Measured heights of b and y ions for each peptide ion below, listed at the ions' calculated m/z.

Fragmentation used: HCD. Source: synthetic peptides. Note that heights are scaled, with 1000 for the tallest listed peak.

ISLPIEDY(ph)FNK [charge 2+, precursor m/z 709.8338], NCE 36
147.113: 180 = y1
201.123: 440 = b2
261.156: 180 = y2
408.224: 140 = y3
411.260: 30 = b4
504.707: 20 = y7^2
553.234: 580 = y8^2
609.776: 20 = y9^2
651.254: 370 = y4
766.281: 420 = y5
895.323: 530 = y6
1008.407: 500 = y7
1105.460: 1000 = y8
1218.544: 40 = y9
1305.576: 60 = y10

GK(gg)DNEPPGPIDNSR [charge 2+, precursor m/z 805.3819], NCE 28
300.167: 60 = b2
376.194: 60 = y3
415.194: 80 = b3
476.746: 130 = y9^2
491.221: 90 = y4
529.237: 40 = b4
658.279: 310 = b5
701.358: 90 = y6
755.332: 40 = b6
758.379: 100 = y7
776.871: 40 = y13^2
855.432: 170 = y8
952.485: 1000 = y9
1081.527: 50 = y10
1119.543: 60 = b10
1195.570: 50 = y11
1310.597: 140 = y12

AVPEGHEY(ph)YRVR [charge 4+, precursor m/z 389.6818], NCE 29
171.113: 300 = b2
175.119: 420 = y1
274.187: 80 = y2
297.180: 40 = y4^2
368.166: 130 = y7^3
387.173: 150 = y8^3
418.694: 180 = y5^2
430.187: 70 = y9^3
462.538: 650 = y10^3
483.216: 260 = y6^2
551.745: 300 = y7^2
580.256: 1000 = y8^2
593.352: 30 = y4
644.777: 640 = y9^2
836.381: 200 = y5
965.424: 230 = y6

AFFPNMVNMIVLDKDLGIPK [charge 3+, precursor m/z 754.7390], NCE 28
147.113: 20 = y1
219.113: 480 = b2
244.166: 390 = y2
357.250: 10 = y3
366.181: 100 = b3
385.742: 20 = y7^2
414.271: 20 = y4
499.798: 20 = y9^2
527.355: 60 = y5
549.332: 20 = y10^2
671.394: 10 = y12^2
728.416: 60 = y13^2
770.477: 40 = y7
777.950: 90 = y14^2
843.470: 110 = y15^2
885.504: 60 = y8
900.492: 150 = y16^2
949.018: 1000 = y17^2
998.588: 60 = y9
1010.026: 20 = b18^2
1022.552: 190 = y18^2
1097.656: 80 = y10
1210.741: 30 = y11
1341.781: 10 = y12
1455.824: 30 = y13

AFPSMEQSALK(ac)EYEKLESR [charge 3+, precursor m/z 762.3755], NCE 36
175.119: 1000 = y1
219.113: 140 = b2
262.151: 610 = y2
316.690: 30 = y5^2
391.194: 250 = y3
504.278: 280 = y4
612.317: 290 = y9^2
632.373: 430 = y5
668.859: 220 = y10^2
704.378: 220 = y11^2
747.894: 310 = y12^2
761.415: 320 = y6
811.923: 130 = y13^2
876.444: 140 = y14^2
924.479: 710 = y7
941.964: 170 = y15^2
985.480: 280 = y16^2
1034.007: 140 = y17^2
1053.521: 760 = y8
1223.627: 710 = y9
1336.711: 380 = y10
1407.748: 250 = y11
1494.780: 240 = y12
1622.838: 40 = y13

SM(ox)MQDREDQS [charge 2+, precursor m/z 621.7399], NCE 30
235.075: 1000 = b2
366.115: 100 = b3
505.189: 250 = b8^2
569.219: 100 = b9^2
634.279: 120 = y5
749.306: 300 = y6
877.365: 280 = y7
894.344: 110 = b7
1008.405: 920 = y8

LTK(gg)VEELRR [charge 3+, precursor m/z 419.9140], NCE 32
175.119: 130 = y1
215.139: 50 = b2
222.656: 130 = y3^2
287.177: 50 = y4^2
351.698: 60 = y5^2
401.233: 290 = y6^2
444.304: 30 = y3
457.277: 10 = b3
522.301: 460 = y7^2
572.825: 1000 = y8^2
702.389: 40 = y5
801.458: 40 = y6

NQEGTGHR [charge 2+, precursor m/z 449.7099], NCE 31
175.119: 250 = y1
235.627: 10 = y4^2
243.109: 290 = b2
264.138: 40 = y5^2
312.178: 70 = y2
369.199: 230 = y3
372.151: 70 = b3
392.688: 20 = y7^2
470.247: 120 = y4
527.268: 930 = y5
656.311: 1000 = y6
784.370: 30 = y7

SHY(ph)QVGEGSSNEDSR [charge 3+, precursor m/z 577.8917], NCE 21
175.119: 40 = y1
225.098: 20 = b2
262.151: 310 = y2
298.597: 10 = b4^2
310.635: 130 = y5^2
348.131: 90 = b5^2
354.151: 320 = y6^2
376.642: 250 = b6^2
377.178: 270 = y3
397.667: 310 = y7^2
426.178: 610 = y8^2
441.163: 800 = b7^2
468.128: 40 = b3
469.674: 580 = b8^2
490.699: 390 = y9^2
506.221: 430 = y4
513.190: 500 = b9^2
519.210: 470 = y10^2
556.706: 110 = b10^2
568.744: 100 = y11^2
596.186: 270 = b4
613.727: 80 = b11^2
620.263: 830 = y5
678.249: 180 = b12^2
695.255: 970 = b5
707.295: 1000 = y6
735.762: 90 = b13^2
752.276: 440 = b6
754.288: 20 = y13^2
794.328: 430 = y7
851.349: 960 = y8
881.319: 720 = b7
938.340: 320 = b8
980.392: 130 = y9
1025.372: 110 = b9
1037.413: 90 = y10
1112.404: 20 = b10

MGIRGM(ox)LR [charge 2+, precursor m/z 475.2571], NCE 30
175.119: 1000 = y1
189.069: 220 = b2
288.203: 140 = y2
302.153: 90 = b3
324.684: 20 = y5^2
331.659: 50 = b6^2
381.226: 40 = y6^2
409.737: 70 = y7^2
435.238: 920 = y3
458.254: 240 = b4
492.260: 310 = y4
515.276: 20 = b5
662.311: 120 = b6
775.395: 160 = b7

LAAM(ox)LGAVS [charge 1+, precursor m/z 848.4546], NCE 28
185.128: 20 = b2
256.166: 60 = b3
403.201: 310 = b4
446.261: 90 = y5
516.285: 310 = b5
573.307: 270 = b6
593.296: 90 = y6
644.344: 920 = b7
664.333: 110 = y7
743.412: 1000 = b8

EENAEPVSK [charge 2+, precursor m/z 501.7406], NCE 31
147.113: 190 = y1
234.145: 510 = y2
259.092: 70 = b2
333.213: 40 = y3
430.266: 1000 = y4
559.309: 170 = y5
630.346: 210 = y6
744.389: 300 = y7

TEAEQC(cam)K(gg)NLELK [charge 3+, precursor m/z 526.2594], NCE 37
147.113: 920 = y1
231.098: 930 = b2
260.197: 1000 = y2
302.135: 160 = b3
389.239: 340 = y3
431.177: 100 = b4
502.324: 350 = y4
509.771: 90 = y7^2
616.366: 570 = y5
858.504: 270 = y6
1018.535: 400 = y7
1146.594: 90 = y8